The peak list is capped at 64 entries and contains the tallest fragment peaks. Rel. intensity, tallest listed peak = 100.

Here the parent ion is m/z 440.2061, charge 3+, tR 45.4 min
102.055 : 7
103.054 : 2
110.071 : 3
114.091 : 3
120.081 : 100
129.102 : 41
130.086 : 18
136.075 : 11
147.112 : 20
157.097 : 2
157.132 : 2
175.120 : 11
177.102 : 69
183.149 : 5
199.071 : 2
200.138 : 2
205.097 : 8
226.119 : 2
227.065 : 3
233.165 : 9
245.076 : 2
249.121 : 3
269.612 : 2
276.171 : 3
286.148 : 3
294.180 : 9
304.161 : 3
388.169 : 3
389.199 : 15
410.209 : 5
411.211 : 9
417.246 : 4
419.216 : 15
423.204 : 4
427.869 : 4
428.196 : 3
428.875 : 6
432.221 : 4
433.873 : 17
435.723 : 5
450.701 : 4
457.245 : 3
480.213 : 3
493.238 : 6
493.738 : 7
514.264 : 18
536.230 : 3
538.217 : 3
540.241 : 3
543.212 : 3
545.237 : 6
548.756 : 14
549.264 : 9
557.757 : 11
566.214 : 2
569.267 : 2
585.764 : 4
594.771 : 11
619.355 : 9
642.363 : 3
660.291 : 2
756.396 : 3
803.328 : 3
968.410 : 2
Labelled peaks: 147.112 is y1 +K | 294.180 is y2 +F | 457.245 is y3 +Y | 514.264 is y4 +G | 642.363 is y5 +K | 756.396 is y6 +N | 435.723 is y7^2 +N | 493.238 is y8^2 +D | 557.757 is y9^2 +E | 205.097 is b2 +GF | 129.102 is y1-H2O | 130.086 is y1-NH3 | 276.171 is y2-H2O | 249.121 is y4-NH3^2 | 548.756 is y9-H2O^2 | 177.102 is a2 | 227.065 is ED-H2O internal | 245.076 is ED internal | 102.055 is E immonium | 120.081 is F immonium | 136.075 is Y immonium | 493.738 is y8^2 isotope
Peptide matches: {"GFEDNNKGYFK": "99%"}
Mods: none
Theoretical neutral mass: 1317.5990 Da
Mass error: -1.9 ppm
Share of listed intensity explained: 63%
Cleavages seen: 9 of 10
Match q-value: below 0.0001
From protein: Oligopeptide ABC transporter (Binding lipoprotein) (BATR1942_03350, A0ABM5LUU7)
Protein positions: 352-362

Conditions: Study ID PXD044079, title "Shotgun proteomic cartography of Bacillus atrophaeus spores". The analysed material came from Bacillus atrophaeus ATCC 9372. Recorded for this sample: strain: ATCC 9372; material: spores; extract: SDS-PAGE single band, trypsin digest. The digestion used trypsin. The measurements were made on Q Exactive HF.